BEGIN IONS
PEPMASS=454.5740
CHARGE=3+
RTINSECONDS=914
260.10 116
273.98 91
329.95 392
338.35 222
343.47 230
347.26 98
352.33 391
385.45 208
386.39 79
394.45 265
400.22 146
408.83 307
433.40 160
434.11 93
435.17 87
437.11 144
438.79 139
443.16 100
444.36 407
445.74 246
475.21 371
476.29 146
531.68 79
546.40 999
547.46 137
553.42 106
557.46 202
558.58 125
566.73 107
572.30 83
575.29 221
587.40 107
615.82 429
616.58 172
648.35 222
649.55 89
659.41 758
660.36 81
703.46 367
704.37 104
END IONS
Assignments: 347.26 (y3); 475.21 (y4); 546.40 (y5); 659.41 (y6); 394.45 (y7²⁺); 615.82 (y11²⁺); 260.10 (b2); 575.29 (b5); 703.46 (b6); 352.33 (b6²⁺); 408.83 (b7²⁺); 547.46 (y5 13C); 660.36 (y6 13C); 704.37 (b6 13C)
Candidates, best first:
- MKTDVQIAQEAK (confidence 0.99)
Formula: C57H100N16O20S | Calculated monoisotopic mass: 1360.7021 Da | Intensity explained: 53% | Bonds covered: 7 of 11 | From protein: Formate--tetrahydrofolate ligase (fhs_3, A0A1F2PFH9) | Protein positions: 1-12 | Organism: Acetobacterium wieringae

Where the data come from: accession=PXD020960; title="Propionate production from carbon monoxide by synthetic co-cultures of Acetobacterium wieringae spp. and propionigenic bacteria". The study covers Acetobacterium wieringae and Anaerotignum neopropionicum DSM 3847. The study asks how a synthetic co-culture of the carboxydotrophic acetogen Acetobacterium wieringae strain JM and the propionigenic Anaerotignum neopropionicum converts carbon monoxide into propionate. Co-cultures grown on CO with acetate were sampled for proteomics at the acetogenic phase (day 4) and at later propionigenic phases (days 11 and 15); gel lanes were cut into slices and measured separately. The sample: strain: Acetobacterium wieringae strain JM + Anaerotignum neopropionicum DSM 3847; material: cell pellet; treatment: carbon monoxide with 20 mM acetate; medium: basal medium with 1 mM formate, 0.1 g/L yeast extract, 20 mM acetate, CO/N2/CO2 (50:30:20) headspace; time: day 4; extract: SDS lysate, in-gel trypsin digest; fraction: gel slice 1. Digestion protease: trypsin. Spectra were recorded on LTQ Orbitrap using CID fragmentation. Low-resolution MS/MS; allow 0.5 m/z on fragment masses.